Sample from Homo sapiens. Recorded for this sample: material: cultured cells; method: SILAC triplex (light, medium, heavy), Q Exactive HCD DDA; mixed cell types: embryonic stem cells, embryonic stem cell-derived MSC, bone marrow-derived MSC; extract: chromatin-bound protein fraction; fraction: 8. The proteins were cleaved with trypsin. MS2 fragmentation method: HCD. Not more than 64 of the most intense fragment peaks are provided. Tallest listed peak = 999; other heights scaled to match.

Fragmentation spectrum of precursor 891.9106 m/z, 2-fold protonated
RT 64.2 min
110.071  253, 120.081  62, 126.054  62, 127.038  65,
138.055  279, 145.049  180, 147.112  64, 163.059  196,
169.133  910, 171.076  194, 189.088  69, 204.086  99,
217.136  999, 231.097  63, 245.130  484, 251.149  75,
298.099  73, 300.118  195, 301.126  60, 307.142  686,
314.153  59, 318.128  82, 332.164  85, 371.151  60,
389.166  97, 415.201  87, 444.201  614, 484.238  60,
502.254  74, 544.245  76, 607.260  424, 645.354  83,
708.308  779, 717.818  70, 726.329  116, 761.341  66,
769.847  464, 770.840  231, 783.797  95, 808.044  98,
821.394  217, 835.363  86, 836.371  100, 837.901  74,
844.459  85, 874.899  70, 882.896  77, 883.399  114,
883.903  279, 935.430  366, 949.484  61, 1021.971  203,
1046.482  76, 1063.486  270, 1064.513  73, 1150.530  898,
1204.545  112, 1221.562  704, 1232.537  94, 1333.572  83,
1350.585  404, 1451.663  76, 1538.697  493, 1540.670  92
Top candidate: LMSTEASQNITYHC(cam)K
Chance of being right: 99%
Alternative assignments: n/a
Modifications: carbamidomethylation on C14 | Chemical formula: C74H119N21O26S2 | Mass error: -0.6 ppm | Backbone bonds with an ion: 14 of 14 | Observed mass: 1781.807 Da | Order not shown by the fragments: none
Interpreted peaks:
110.071 immonium H
147.112 y1
171.076 internal ST-18
189.088 internal ST
217.136 a2
231.097 internal TE
245.130 b2
300.118 internal STE-18
301.126 internal YH
307.142 y2
314.153 b3-18
318.128 internal STE
332.164 b3
389.166 internal STEA
415.201 b4-18
444.201 y3
544.245 b5-18
607.260 y4
708.308 y5
717.818 y12-17^2
726.329 y12^2
761.341 y13-17^2
769.847 y13^2
821.394 y6
835.363 y14^2
882.896 p-18^2
883.399 p-17^2
935.430 y7
1046.482 y8-17
1063.486 y8
1150.530 y9
1204.545 y10-17
1221.562 y10
1333.572 y11-17
1350.585 y11
1451.663 y12
1538.697 y13